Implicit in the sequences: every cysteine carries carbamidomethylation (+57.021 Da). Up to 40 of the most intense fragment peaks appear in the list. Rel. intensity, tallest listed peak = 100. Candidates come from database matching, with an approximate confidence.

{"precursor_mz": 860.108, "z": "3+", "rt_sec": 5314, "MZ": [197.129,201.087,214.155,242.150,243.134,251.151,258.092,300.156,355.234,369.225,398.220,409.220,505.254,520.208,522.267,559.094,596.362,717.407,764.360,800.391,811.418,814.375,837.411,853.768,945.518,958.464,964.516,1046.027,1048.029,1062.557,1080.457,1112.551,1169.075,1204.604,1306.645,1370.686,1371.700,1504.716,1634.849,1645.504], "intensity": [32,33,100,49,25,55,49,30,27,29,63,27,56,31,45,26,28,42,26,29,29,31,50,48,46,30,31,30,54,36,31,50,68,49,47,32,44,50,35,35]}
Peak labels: a2 (214.155), b2 (242.150), b3 (355.234), y4 (522.267), y7 (837.411), y20++ (1169.075), y13 (1504.716)
Interpretation: QLLESFQ(deam)VKPCPEAISEVFNNK
Certainty: moderate, 70%
Next best: QLLESFQVKPCPEAISEVFNNK with an M+1 precursor (very low, 15%)
Either deamidation, or the instrument picked a heavier isotope.
Protein: CD9 antigen (Cd9, P40240)
Precursor neutral mass: 2577.302 Da

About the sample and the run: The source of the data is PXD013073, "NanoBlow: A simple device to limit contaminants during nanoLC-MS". The material is from Mus musculus. Sample details: material: brain tryptic digest; dose: 100 ng peptide injected. For digestion, trypsin was used. Note that the data were acquired on Q Exactive with HCD fragmentation.